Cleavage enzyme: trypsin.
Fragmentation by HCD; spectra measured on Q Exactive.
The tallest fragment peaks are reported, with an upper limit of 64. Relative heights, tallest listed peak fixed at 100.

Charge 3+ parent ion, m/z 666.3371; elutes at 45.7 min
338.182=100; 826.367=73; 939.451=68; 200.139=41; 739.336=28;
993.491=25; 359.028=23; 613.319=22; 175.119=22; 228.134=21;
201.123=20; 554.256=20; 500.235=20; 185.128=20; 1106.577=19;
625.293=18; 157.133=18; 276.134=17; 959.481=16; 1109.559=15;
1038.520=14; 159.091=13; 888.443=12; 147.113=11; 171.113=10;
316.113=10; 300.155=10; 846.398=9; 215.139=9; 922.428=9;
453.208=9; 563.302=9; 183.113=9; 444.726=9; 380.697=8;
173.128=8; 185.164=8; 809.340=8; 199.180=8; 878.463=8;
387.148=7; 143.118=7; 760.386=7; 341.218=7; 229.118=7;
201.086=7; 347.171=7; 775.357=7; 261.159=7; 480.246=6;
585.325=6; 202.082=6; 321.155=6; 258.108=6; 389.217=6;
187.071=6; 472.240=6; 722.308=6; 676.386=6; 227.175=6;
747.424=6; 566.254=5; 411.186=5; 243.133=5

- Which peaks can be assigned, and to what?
  175.119 -> y(1)+ +R | 338.182 -> y(2)+ +Y | 453.208 -> y(3)+ +D | 554.256 -> y(4)+ +T | 625.293 -> y(5)+ +A | 739.336 -> y(6)+ +N | 826.367 -> y(7)+ +S | 939.451 -> y(8)+ +L | 1038.520 -> y(9)+ +V | 1109.559 -> y(10)+ +A | 185.128 -> b(2)+ +IA | 500.235 -> b(5)+ +EGE | 613.319 -> b(6)+ +I | 760.386 -> b(7)+ +F | 888.443 -> b(8)+ +Q | 959.481 -> b(9)+ +A | 321.155 -> y(2)-NH3+ | 722.308 -> y(6)-NH3+ | 809.340 -> y(7)-NH3+ | 922.428 -> y(8)-NH3+ | 157.133 -> a(2)+ | 472.240 -> a(5)+ | 585.325 -> a(6)+ | 143.118 -> internal AV-CO | 171.113 -> internal AV | 173.128 -> internal LS-CO | 183.113 -> internal LS-H2O | 187.071 -> internal EG | 201.086 -> internal AE | 201.123 -> internal LS | 202.082 -> internal SN | 215.139 -> internal EI-CO | 243.133 -> internal EI | 258.108 -> internal AEG | 261.159 -> internal IF | 276.134 -> internal FQ | 300.155 -> internal GEI | 316.113 -> internal EGE | 347.171 -> internal FQA | 387.148 -> internal AEGE | 389.217 -> internal IFQ

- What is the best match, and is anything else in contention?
  #1 IAEGEIFQAVLSNATDYR	almost certain

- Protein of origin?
  Anthranilate synthase component 1 (trpE, O27692, Methanothermobacter thermautotrophicus), residues 200 to 217.

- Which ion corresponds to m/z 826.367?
  Ion y(7)+ is the peak at m/z 826.367: the last 7 residues (SNATDYR), charge 1+.